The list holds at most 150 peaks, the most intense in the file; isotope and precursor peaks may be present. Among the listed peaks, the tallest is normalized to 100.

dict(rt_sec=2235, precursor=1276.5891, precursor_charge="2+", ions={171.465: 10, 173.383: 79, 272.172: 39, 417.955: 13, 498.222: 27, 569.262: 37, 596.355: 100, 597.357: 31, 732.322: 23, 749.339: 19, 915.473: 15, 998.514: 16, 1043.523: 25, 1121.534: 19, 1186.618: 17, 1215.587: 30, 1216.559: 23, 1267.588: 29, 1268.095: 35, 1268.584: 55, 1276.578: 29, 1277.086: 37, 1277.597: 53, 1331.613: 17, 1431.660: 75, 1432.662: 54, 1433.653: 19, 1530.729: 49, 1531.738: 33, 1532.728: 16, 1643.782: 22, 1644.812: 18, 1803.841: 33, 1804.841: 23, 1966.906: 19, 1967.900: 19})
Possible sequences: {"QGTEVAYC[+57.0215]IVTDGDAGGFDPNIPR": "90%"}
Modifications: carbamidomethylation on C8; Chemical formula: C109H166N30O39S; Error: -0.5 ppm; Cleavages seen: 9 of 23; Source protein: Mycothiol S-conjugate amidase (mca4, A0A0D8FSH4); Species: Ferrimicrobium acidiphilum
Peak labels: y2 +PR 272.172; y5 +PNI 596.355; y8 +GFD 915.473; y10 +AG 1043.523; y12 +GD 1215.587; y14 +TD 1431.660; y15 +V 1530.729; y17 +C[+57.0215]I 1803.841; y18 +Y 1966.906; b7 749.339; b10 +C[+57.0215]IV 1121.534; b5-NH3 498.222; b6-NH3 569.262; b7-NH3 732.322; p-H2O++ 1267.588; y5 isotope 597.357; p-H2O++ isotope 1268.095; y14 isotope 1432.662; y15 isotope 1531.738; y17 isotope 1804.841; y18 isotope 1967.900

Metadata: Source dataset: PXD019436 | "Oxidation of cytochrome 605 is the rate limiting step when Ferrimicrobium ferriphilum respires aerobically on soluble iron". Species of origin: Ferrimicrobium acidiphilum DSM 19497. Conditions of this sample: strain: DSM 19497; material: cells. Digest: trypsin. Data were collected with HCD fragmentation on Orbitrap Fusion.